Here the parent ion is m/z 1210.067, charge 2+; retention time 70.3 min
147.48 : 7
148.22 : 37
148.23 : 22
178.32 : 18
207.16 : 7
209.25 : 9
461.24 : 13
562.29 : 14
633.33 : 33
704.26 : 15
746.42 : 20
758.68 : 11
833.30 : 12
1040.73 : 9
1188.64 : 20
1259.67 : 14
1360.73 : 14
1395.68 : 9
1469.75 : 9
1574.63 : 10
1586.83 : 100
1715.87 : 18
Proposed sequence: EGMEQEEPETAETLVIATGASAR - high, 90%
Molecular formula: C99H163N27O41S | Bonds covered: 10 of 22 | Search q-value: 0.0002 | Measured neutral mass: 2418.119 Da | Stretches of unproven order: E1-E6, P8-E9, E12-L14, G19-R23
Assignments: y5 = 461.24, y6 = 562.29, y7 = 633.33, y8 = 746.42, y12 = 1188.64, y13 = 1259.67, y14 = 1360.73, y16 = 1586.83, y17 = 1715.87, b6 = 704.26, b7 = 833.30, b14 = 1574.63

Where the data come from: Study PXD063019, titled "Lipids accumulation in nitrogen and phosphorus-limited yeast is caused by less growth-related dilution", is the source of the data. The study covers Yarrowia lipolytica and Rhodotorula toruloides. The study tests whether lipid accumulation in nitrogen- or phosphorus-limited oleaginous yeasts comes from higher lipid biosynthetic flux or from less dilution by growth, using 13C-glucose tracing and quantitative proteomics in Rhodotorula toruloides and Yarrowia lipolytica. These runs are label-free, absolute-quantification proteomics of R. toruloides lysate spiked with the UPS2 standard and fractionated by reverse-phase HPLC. The sample: strain: IFO0880; material: cells; method: label-free data-dependent acquisition, Orbitrap Fusion Lumos. Enzyme: trypsin. Fragmentation by HCD.